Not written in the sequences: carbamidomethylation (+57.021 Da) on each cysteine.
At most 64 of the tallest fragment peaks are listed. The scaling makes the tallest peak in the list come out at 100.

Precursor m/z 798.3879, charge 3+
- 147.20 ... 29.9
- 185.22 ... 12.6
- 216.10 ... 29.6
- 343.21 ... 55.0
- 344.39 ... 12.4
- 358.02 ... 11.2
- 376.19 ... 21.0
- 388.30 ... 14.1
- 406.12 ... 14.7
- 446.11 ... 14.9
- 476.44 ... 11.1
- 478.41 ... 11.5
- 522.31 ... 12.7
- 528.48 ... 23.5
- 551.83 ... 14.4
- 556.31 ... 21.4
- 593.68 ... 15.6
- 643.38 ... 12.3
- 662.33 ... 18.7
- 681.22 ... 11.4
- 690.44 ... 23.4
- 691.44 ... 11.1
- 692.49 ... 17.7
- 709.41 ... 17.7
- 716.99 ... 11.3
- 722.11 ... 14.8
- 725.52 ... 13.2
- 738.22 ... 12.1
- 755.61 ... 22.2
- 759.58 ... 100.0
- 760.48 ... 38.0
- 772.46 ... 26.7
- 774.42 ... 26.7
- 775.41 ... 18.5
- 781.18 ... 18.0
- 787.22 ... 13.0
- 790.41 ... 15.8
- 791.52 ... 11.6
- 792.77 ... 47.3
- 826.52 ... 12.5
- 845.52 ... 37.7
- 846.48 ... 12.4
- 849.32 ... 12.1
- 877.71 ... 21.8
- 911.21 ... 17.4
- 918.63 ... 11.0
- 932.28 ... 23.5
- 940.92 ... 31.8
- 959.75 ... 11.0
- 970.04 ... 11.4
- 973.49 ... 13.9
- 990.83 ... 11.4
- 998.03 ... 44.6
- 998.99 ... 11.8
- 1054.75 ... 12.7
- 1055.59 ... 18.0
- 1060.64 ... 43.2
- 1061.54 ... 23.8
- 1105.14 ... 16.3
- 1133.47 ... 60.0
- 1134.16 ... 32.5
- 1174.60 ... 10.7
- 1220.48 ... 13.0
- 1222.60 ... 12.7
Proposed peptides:
- SKPDYVVEAALCSQAMDGQPVK | 0.99
Chemical formula: C102H165N27O35S2
Calculated mass: 2392.1403 Da
Mass error: +0.7 ppm
Measured neutral mass: 2392.142 Da
Order not fixed by the main ion series: S1-K2, P3-V6, V7-E8, A9-L11, C12-S13, G18-Q19, P20-V21
Fragment assignments:
147.20  y1
216.10  b2
343.21  y3
528.48  y5
643.38  y6
690.44  b6
691.44  b6 M+1
772.46  b7-NH3
774.42  y7
792.77  prec-H2O^3+
845.52  y8
846.48  y8 M+1
918.63  b8
973.49  y9
1060.64  b10 or y10
1220.48  y11

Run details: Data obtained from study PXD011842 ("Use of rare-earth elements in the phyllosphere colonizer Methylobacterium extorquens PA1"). Source species: Methylorubrum extorquens PA1. Experimental condition: strain: PA1; material: bacterial cells. The digest was prepared with trypsin. MS instrument: Orbitrap Fusion | fragmentation: HCD. Fragments were measured at unit resolution, so match them within 0.5 m/z.